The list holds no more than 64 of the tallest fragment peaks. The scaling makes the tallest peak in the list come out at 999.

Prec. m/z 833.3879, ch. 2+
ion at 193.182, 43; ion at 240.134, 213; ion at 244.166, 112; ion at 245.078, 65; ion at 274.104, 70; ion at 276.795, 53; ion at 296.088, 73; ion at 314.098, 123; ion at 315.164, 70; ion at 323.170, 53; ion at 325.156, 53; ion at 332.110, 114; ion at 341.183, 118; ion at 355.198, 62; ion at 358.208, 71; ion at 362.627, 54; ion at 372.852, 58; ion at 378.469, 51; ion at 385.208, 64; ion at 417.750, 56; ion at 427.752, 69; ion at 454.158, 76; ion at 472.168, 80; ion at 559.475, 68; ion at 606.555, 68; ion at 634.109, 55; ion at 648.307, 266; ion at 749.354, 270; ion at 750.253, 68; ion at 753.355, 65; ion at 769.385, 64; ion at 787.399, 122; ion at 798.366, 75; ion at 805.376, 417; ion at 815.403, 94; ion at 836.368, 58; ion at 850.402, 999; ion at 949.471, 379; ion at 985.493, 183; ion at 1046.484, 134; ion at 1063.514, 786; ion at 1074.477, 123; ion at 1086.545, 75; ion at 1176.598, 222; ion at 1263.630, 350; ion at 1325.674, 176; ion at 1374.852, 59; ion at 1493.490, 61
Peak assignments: 648.307 -> y6, 749.354 -> y7 +T, 850.402 -> y8 +T, 949.471 -> y9 +V, 1063.514 -> y10 +N, 1176.598 -> y11 +L, 1263.630 -> y12 +S, 332.110 -> b3 +ESD, 1046.484 -> y10-NH3, 314.098 -> b3-H2O, 472.168 -> b5-H2O, 798.366 -> b8-H2O, 274.104 -> int. SDA
Shortlist: {"ESDASLNVTTGNNTSR": "99%"}
Formula: C64H108N22O30 | Calculated monoisotopic mass: 1664.7602 Da | Precursor mass error: +0.6 ppm | Matched intensity: 55% | Cleavages seen: 8 of 15 | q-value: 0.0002 | Source protein: Serine/threonine-protein kinase Haspin homolog ALK1 (ALK1, P43633) | Position in protein: 75-90 | Precursor neutral mass: 1664.761 Da | Stretches of unproven order: E1-D3, G11-R16

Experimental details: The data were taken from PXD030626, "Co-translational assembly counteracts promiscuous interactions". Sample origin: Saccharomyces cerevisiae. Protease for the digest: trypsin. Acquisition instrument: Orbitrap Fusion Lumos. Where isotope peaks gave a fragment's charge, it was converted to its singly charged m/z.